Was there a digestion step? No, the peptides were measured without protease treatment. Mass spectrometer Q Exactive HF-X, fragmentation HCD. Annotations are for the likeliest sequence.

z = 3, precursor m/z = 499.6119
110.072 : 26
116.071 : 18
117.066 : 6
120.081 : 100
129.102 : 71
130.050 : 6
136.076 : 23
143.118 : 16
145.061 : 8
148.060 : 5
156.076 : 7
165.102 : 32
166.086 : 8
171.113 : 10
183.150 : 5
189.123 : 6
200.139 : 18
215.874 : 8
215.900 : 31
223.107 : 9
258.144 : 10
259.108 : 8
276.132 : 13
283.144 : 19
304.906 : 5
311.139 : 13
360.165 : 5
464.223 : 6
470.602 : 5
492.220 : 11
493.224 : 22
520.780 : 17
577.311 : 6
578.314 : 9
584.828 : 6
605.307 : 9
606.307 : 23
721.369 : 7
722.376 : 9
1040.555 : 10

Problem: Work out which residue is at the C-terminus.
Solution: Phenylalanine (F)

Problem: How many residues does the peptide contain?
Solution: 14 residues.

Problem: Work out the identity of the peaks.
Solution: immonium F (120.081) | immonium H (110.072) | y9(2+) (520.780) | y9 (1040.555) | b3 (258.144) | y2 (223.107) | y1 (166.086) | b2 (145.061) | a2 (117.066) | y10(2+) (584.828) | y3 (360.165) | y13(3+) (470.602)

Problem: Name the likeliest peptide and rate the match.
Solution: SGLAKPDQLKVHGF (prob. 0.99)